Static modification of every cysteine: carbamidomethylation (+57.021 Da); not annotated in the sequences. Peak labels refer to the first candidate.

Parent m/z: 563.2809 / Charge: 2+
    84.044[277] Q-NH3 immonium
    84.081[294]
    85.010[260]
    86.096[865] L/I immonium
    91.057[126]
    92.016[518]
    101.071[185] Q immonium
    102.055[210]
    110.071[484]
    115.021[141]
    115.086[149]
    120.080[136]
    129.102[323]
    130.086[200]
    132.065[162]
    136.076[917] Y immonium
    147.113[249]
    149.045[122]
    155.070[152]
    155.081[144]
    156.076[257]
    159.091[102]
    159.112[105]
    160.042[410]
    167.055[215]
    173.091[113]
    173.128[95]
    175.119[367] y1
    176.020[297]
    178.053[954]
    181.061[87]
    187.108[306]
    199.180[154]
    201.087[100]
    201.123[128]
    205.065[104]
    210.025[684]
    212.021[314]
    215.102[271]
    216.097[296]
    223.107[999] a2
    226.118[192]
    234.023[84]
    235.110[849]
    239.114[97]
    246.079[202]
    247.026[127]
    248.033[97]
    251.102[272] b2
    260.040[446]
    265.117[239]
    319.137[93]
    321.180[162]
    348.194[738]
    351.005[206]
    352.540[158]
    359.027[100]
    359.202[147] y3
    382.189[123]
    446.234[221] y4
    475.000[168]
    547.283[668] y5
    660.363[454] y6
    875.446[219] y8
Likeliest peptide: SYSQLTSPSR (99%)
Calculated mass: 1124.5462 Da | Share of listed intensity explained: 30% | Residues the ladder does not order: S1-Y2, S3-Q4, P8-S9

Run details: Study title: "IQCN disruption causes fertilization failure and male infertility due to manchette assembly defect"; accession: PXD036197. The sample was taken from Mus musculus. Experimental condition: strain: C57BL/6J; material: testis; time: 8 weeks of age; extract: calmodulin immunoprecipitation eluate. Peptides were generated by digestion with trypsin. The spectra were recorded on Q Exactive HF. Where isotope peaks gave a fragment's charge, it was converted to its singly charged m/z.